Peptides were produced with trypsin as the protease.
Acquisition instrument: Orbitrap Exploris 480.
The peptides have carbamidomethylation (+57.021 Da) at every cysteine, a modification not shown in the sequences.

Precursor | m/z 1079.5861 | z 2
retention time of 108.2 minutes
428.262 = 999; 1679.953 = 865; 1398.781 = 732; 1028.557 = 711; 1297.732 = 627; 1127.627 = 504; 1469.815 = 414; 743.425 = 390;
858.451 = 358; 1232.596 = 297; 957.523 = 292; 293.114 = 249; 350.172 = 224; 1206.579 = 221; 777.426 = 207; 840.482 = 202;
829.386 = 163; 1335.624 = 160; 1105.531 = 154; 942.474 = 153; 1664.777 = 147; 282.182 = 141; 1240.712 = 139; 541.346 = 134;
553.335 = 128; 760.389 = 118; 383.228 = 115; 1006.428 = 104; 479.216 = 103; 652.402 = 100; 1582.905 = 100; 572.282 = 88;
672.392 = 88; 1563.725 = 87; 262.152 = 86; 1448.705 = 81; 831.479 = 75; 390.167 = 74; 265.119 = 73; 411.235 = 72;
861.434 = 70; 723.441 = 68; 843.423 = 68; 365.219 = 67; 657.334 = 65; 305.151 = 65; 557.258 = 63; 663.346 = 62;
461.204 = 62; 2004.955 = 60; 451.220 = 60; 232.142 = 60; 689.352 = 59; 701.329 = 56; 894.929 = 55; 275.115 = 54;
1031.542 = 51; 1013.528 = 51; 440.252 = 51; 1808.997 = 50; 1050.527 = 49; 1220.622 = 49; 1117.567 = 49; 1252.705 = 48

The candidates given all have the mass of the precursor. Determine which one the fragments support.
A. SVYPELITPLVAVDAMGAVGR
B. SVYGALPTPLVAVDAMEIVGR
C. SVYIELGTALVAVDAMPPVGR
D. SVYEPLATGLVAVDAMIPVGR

D. Matches among the b and y ions: 6 for A, 3 for B, 4 for C and 23 for D.

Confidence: confident
Peak labels:
ion	m/z
y4	428.262
y17	1679.953
y14	1398.781
y10	1028.557
y13	1297.732
y11	1127.627
y15	1469.815
y7	743.425
y8	858.451
y9	957.523
YE internal	293.114
b3	350.172
y17++	840.482
PLA internal	282.182
y12	1240.712
y5	541.346
PLATGL internal	553.335
b7	760.389
PLAT internal	383.228
b4	479.216
y16	1582.905
y6	672.392
y17-H2O++	831.479
YEP internal	390.167
YE-CO internal	265.119
y4-NH3	411.235
b8	861.434
b8-H2O	843.423
b4-H2O	461.204
a4	451.220
y2	232.142
b6	689.352
b10	1031.542
b10-H2O	1013.528
PLATG internal	440.252
y18	1808.997